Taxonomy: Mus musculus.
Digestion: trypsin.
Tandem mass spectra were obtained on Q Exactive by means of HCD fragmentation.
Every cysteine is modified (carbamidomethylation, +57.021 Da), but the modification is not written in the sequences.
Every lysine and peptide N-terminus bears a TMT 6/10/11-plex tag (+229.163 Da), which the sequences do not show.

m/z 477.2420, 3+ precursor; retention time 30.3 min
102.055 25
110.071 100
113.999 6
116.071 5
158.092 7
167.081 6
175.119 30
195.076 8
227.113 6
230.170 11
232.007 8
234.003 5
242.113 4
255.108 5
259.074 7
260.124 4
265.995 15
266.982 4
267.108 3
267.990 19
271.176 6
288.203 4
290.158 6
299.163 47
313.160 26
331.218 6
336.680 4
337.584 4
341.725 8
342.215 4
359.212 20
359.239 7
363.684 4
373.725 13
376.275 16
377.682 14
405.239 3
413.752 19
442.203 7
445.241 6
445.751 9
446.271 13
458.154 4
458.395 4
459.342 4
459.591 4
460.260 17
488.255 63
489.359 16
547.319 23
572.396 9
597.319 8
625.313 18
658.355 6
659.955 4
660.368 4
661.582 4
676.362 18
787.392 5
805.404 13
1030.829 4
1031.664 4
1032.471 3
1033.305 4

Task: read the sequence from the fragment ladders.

Precursor m/z = 477.2420, charge = 3+, neutral mass = 1428.704 Da.

In the y series, reading runs from the C-terminus and begins at water plus a proton (19.018):
y1 175.119: +156.101 = R
y2 288.203: +113.084 = L/I
y3 359.239: +71.036 = A
y4 446.271: +87.032 = S
y5 547.319: +101.048 = T
y6 676.362: +129.043 = E
y7 805.404: +129.042 = E
What is left from the last y ion to MH+: 624.31 = a gap of unknown composition

Here is the b series, read from the N-terminus and starting from a proton (1.007):
b1 359.212: +358.205 = E with the terminal +229.16
b2 488.255: +129.043 = E
b3 625.313: +137.058 = H

The peptide comes out as EEHEETSAIR, calculated mass 1428.705 Da. Note that the steps do not separate L from I.

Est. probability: 99%
Fragment assignments: 102.055 = imm E; 110.071 = imm H; 158.092 = y1-NH3+; 175.119 = y1+; 230.170 = intact tag; 242.113 = internal-TSA-H2O; 260.124 = internal-TSA; 267.108 = internal-EH; 271.176 = y2-NH3+; 288.203 = y2+; 313.160 = b3++; 331.218 = a1+; 342.215 = y3-NH3+; 359.212 = b1+; 359.239 = y3+; 377.682 = b4++; 442.203 = b5++; 446.271 = y4+; 460.260 = a2+; 488.255 = b2+; 547.319 = y5+; 597.319 = a3+; 625.313 = b3+; 658.355 = y6-H2O+; 676.362 = y6+; 787.392 = y7-H2O+; 805.404 = y7+